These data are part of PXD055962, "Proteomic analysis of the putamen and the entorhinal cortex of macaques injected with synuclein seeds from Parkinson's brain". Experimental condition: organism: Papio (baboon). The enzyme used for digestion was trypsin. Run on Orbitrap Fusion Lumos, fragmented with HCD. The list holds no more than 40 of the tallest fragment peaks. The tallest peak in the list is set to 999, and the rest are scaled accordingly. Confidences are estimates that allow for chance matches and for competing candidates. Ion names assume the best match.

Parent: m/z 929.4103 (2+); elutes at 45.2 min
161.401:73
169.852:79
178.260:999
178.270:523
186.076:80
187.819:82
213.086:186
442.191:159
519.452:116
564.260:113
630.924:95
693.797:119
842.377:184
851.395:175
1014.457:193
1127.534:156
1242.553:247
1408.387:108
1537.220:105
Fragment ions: 564.260 (y5) | 851.395 (y7 +C(pam)L) | 1014.457 (y8 +Y) | 1127.534 (y9 +L) | 1242.553 (y10 +D) | 842.377 (y14^2) | 442.191 (internal PDTQ)
Putative peptide: SSPDTQDLYC(pam)LNESSK
ID confidence: 40%
Observed mass: 1856.806 Da